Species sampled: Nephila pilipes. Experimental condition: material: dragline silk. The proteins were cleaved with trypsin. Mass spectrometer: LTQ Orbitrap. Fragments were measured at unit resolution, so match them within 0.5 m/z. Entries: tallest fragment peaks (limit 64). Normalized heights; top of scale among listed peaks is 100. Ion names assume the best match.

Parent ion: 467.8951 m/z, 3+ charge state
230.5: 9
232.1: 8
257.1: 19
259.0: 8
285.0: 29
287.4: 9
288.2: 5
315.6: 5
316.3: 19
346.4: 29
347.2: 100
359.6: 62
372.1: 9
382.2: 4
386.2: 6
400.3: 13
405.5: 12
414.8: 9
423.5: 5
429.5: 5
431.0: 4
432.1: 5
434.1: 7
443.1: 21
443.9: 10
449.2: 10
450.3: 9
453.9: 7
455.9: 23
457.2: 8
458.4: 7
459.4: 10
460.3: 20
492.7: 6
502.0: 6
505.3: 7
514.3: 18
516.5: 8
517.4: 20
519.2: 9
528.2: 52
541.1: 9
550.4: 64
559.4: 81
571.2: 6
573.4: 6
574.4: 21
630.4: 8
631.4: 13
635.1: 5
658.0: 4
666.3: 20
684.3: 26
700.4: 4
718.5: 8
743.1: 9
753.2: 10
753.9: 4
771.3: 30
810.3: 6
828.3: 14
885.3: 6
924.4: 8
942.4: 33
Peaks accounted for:
y2: 232.1
a4: 257.1
b4: 285.0
y7++: 316.3
y3: 347.2
y8++: 359.6
b5-H2O: 382.2
b10++: 386.2
b5: 400.3
b11++: 414.8
b12++ or y4-NH3: 443.1
y4: 460.3
y12++: 502.0
b7: 514.3
y5: 517.4
b14-H2O++: 519.2
b14++: 528.2
y13-H2O++: 550.4
y13++: 559.4
b8: 571.2
y6: 574.4
y7: 631.4
b9-H2O: 666.3
b9: 684.3
y8-H2O: 700.4
y8: 718.5
b10: 771.3
b11: 828.3
b12: 885.3
b13: 942.4
Top hit: GGGLN[Deamidated]GGGLSGGGLN[Deamidated]GR
Chance of being right: 0.98
Elemental formula: C55H92N20O23
Error: -0.7 ppm
Matched intensity: 72%
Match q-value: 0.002
Source protein: Uncharacterized protein (NPIL_72661, A0A8X6MMH5)
Measured neutral mass: 1400.663 Da